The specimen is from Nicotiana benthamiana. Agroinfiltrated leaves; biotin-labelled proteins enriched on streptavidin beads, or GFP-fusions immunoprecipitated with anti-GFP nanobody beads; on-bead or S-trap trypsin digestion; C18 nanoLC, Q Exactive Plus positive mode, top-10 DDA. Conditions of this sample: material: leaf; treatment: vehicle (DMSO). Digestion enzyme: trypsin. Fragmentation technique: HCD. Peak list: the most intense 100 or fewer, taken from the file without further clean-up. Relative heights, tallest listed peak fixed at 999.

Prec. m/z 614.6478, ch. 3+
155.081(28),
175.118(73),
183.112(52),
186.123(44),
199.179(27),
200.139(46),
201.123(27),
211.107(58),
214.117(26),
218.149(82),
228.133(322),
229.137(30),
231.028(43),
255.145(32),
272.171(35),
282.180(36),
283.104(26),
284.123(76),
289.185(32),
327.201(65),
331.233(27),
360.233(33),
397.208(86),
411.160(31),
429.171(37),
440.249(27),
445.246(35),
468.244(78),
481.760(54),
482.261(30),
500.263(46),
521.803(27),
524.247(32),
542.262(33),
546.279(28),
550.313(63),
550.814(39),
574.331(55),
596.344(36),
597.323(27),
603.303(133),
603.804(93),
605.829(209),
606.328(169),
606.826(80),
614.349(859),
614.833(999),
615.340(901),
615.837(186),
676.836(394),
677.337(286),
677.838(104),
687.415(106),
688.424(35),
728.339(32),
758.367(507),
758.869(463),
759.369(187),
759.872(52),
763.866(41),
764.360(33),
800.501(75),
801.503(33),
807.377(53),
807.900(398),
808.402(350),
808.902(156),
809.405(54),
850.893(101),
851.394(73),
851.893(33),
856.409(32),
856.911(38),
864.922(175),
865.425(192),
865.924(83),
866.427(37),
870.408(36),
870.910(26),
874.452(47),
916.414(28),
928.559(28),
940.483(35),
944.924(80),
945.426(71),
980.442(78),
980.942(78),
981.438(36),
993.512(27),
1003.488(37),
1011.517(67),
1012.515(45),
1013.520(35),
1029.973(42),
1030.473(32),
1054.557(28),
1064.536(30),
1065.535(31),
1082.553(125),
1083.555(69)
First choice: INVYFNEASGGRYVPR
Match confidence: very strong
Alternatives: none found
Formula: C83H124N24O24 | Intensity explained: 43% | Bond coverage: 10 of 15 | Source protein: Tubulin beta chain (LOC104210380, A0A1U7UXV3) | Order not fixed by the main ion series: A8-Y13
Peak labels:
y1 175.12
y3^2 186.12
a2 200.14
b2-17 211.11
int NV 214.12
b2 228.13
b2 iso1 229.14
y2-17 255.15
y2 272.17
b3 327.20
y9^2 481.76
y9^2 iso1 482.26
int NVYF 524.25
y10^2 546.28
y11^2 603.30
y11^2 iso1 603.80
y12^2 676.84
y12^2 iso1 677.34
y12^2 iso2 677.84
y13^2 758.37
y13^2 iso1 758.87
y13^2 iso2 759.37
y13^2 iso3 759.87
y14^2 807.90
y14^2 iso1 808.40
y14^2 iso2 808.90
y14^2 iso3 809.41
y15-17^2 856.41
y15-17^2 iso1 856.91
y15^2 864.92
y15^2 iso1 865.43
y15^2 iso2 865.92
y15^2 iso3 866.43
y8-17 874.45